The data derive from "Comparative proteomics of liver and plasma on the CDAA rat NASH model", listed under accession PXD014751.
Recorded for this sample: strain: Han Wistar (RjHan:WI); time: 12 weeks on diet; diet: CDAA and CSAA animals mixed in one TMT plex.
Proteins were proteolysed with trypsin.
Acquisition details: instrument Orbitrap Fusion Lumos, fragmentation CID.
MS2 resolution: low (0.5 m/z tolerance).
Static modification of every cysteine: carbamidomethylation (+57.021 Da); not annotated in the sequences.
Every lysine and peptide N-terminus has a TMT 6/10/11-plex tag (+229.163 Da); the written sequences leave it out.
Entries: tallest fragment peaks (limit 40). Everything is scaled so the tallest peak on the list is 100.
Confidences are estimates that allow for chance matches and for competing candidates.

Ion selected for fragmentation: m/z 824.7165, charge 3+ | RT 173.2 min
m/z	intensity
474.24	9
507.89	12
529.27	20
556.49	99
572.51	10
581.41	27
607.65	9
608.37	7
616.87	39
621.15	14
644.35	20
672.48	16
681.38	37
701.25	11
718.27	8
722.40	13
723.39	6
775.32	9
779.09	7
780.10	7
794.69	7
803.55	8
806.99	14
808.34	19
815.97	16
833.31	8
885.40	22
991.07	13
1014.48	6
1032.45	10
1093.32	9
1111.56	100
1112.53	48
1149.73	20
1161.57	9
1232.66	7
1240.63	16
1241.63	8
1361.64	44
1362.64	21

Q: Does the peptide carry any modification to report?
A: Yes, oxidation on M8.

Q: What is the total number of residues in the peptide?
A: It contains 20 residues.

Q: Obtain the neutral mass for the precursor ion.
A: It comes to 2471.128 Da, via (m/z − 1.00728) × 3.

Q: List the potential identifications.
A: DALDGPSM[Oxidation]EAEPEYTFEGLR (99%)

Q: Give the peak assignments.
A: 474.24 -> y4 | 722.40 -> y6 | 507.89 -> y8^2 | 1111.56 -> y9 | 556.49 -> y9^2 | 1240.63 -> y10 | 529.27 -> b3 | 644.35 -> b4 | 701.25 -> b5 | 1032.45 -> b8 | 1161.57 -> b9 | 581.41 -> b9^2 | 1232.66 -> b10 | 616.87 -> b10^2 | 1361.64 -> b11 | 681.38 -> b11^2 | 1093.32 -> b18^2 | 1149.73 -> b19^2 | 607.65 -> b10-18^2 | 672.48 -> b11-18^2 | 991.07 -> b16-18^2 | 621.15 -> y10^2 or y5 | 885.40 -> y7 or b7 | 723.39 -> y6+i | 1112.53 -> y9+i | 1241.63 -> y10+i | 1362.64 -> b11+i

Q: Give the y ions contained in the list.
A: y4, y6, y8, y9 and y10.

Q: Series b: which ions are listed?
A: b3, b4, b5, b8, b9, b10, b11, b18 and b19.

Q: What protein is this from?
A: Plectin (Plec, P30427), residues 2771 to 2790 (shared; other genes: 1).

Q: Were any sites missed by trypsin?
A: Missed cleavages: none.